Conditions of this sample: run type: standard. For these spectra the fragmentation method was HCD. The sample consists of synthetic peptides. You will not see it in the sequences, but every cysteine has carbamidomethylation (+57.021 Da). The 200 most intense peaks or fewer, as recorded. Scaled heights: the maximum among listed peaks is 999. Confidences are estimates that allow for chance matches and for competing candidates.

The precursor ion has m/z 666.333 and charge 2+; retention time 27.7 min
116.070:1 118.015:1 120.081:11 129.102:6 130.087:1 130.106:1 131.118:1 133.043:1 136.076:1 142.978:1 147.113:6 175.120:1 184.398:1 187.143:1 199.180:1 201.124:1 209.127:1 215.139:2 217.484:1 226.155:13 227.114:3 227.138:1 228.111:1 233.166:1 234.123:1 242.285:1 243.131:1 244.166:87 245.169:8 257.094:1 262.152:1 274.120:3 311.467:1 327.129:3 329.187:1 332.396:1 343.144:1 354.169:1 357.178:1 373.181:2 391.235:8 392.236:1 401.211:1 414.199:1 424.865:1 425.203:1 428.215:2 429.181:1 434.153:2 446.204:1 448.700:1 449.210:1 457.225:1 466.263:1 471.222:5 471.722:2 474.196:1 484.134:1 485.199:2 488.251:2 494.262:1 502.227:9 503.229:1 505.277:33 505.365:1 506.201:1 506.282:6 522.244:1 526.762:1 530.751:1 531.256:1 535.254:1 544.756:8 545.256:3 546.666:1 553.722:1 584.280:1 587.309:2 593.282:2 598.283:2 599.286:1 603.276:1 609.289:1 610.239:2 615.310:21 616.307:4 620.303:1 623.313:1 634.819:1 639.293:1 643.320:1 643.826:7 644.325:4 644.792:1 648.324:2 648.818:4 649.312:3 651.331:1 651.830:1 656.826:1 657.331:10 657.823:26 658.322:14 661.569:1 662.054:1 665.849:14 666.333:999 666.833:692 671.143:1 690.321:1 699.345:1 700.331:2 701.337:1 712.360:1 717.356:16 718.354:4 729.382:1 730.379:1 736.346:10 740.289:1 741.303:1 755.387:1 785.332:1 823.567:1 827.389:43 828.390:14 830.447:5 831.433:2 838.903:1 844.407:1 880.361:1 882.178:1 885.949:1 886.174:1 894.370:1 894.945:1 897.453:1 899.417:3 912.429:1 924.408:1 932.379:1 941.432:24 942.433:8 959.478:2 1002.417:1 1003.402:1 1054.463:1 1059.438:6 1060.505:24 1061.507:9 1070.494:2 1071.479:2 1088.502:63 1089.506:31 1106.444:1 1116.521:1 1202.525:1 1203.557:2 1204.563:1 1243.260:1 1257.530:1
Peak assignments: 147.113 -> y1 +K; 244.166 -> y2 +P; 391.235 -> y3 +F; 505.277 -> y4 +N; 620.303 -> y5 +D; 717.356 -> y6 +P; 830.447 -> y7 +L; 959.478 -> y8 +E; 373.181 -> b3 +SRE; 502.227 -> b4 +E; 615.310 -> b5 +L; 712.360 -> b6 +P; 827.389 -> b7 +D; 414.199 -> b7^2; 941.432 -> b8 +N; 471.222 -> b8^2; 1088.502 -> b9 +F; 544.756 -> b9^2; 593.282 -> b10^2 +P; 129.102 -> y1-H2O; 130.087 -> y1-NH3; 226.155 -> y2-H2O; 227.138 -> y2-NH3; 488.251 -> y4-NH3; 603.276 -> y5-NH3; 699.345 -> y6-H2O; 700.331 -> y6-NH3; 227.114 -> b2-NH3; 485.199 -> b4-NH3; 598.283 -> b5-NH3; 924.408 -> b8-NH3; 1070.494 -> b9-H2O; 1071.479 -> b9-NH3; 584.280 -> b10-H2O^2; 1060.505 -> a9; 657.331 -> precursor-H2O^2; 657.823 -> precursor-NH3^2; 666.333 -> precursor^2; 327.129 -> PDN internal; 474.196 -> PDNF internal; 120.081 -> F immonium; 130.106 -> y1-H2O 13C; 245.169 -> y2 13C; 392.236 -> y3 13C; 471.722 -> b8^2 13C; 503.229 -> b4 13C; 506.282 -> y4 13C; 545.256 -> b9^2 13C; 599.286 -> b5-NH3 13C; 658.322 -> precursor-NH3^2 13C; 666.833 -> precursor^2 13C; 701.337 -> y6-NH3 13C; 718.354 -> y6 13C; 828.390 -> b7 13C; 942.433 -> b8 13C; 1061.507 -> a9 13C; 1089.506 -> b9 13C
First choice: SREELPDNFPK, probability 0.99
Mods: none
Formula: C58H90N16O20
Share of listed intensity explained: 94%
Bonds covered: 8 of 10
Observed mass: 1330.651 Da
Order taken from the database: S1-E3